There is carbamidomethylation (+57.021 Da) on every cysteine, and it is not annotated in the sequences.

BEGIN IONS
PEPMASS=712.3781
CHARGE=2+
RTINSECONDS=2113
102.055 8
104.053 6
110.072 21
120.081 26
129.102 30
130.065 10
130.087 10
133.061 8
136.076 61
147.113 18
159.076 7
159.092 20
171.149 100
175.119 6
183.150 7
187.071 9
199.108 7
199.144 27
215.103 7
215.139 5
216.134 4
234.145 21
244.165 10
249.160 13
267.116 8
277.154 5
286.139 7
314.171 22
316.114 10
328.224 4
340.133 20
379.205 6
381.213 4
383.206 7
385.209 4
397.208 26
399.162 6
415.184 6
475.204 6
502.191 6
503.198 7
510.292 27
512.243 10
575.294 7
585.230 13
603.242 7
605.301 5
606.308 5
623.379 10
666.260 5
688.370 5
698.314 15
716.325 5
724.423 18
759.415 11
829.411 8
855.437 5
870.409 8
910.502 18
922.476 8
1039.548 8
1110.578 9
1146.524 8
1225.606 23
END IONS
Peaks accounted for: 147.113 is y1 +K, 234.145 is y2 +S, 397.208 is y3 +Y, 510.292 is y4 +L, 623.379 is y5 +I, 724.423 is y6 +T, 910.502 is y7 +W, 1039.548 is y8 +E, 1110.578 is y9 +A, 1225.606 is y10 +D, 199.144 is b2 +VV, 314.171 is b3 +D, 385.209 is b4 +A, 129.102 is y1-H2O, 130.087 is y1-NH3, 216.134 is y2-H2O, 171.149 is a2, 159.076 is DA-CO internal, 187.071 is DA internal, 215.103 is VD internal, 215.139 is TI internal, 249.160 is LY-CO internal, 277.154 is LY internal, 286.139 is VDA internal, 316.114 is DAE internal, 328.224 is TIL internal, 415.184 is VDAE internal, 502.191 is DAEW internal, 102.055 is immonium E, 136.076 is immonium Y, 159.092 is immonium W
Peptide matches:
1) VVDAEWTILYSK | 0.99
Modified residues: none
Molecular formula: C67H102N14O20
Calculated mass: 1422.7395 Da
Precursor mass error: +1.5 ppm
Bonds covered: 10 of 11
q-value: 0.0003
Observed mass: 1422.742 Da
Order taken from the database: none

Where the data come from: Organism of origin: Trichuris suis. The protease here was trypsin. The instrument in this experiment was Q Exactive.